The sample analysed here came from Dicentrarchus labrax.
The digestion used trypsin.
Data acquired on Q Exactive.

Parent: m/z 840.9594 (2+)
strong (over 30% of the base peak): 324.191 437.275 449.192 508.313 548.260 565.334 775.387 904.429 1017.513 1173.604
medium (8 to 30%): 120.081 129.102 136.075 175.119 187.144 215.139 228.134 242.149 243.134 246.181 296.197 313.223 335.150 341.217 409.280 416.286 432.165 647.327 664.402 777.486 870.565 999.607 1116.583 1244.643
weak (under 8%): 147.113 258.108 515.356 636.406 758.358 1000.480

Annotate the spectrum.
175.12 y1 +R
335.15 y2 +C(cam)
449.19 y3 +N
548.26 y4 +V
647.33 y5 +V
775.39 y6 +Q
904.43 y7 +E
1017.51 y8 +L
1116.58 y9 +V
1173.60 y10 +G
1244.64 y11 +A
324.19 b3 +(pyro)-QIV
437.28 b4 +L
508.31 b5 +A
565.33 b6 +G
664.40 b7 +V
777.49 b8 +L
432.17 y3-NH3
758.36 y6-NH3
1000.48 y8-NH3
296.20 a3
409.28 a4
636.41 a7
215.14 internal-LE-CO
228.13 internal-QV
242.15 internal-LAG
243.13 internal-LE
258.11 internal-EQ
341.22 internal-VLAG

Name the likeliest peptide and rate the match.
(pyro)-QIVLAGVLEQVVNC(cam)R
Certainty: 99%

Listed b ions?
b3, b4, b5, b6, b7 and b8.

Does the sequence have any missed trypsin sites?
The peptide contains none.

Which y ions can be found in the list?
y1, y2, y3, y4, y5, y6, y7, y8, y9, y10 and y11.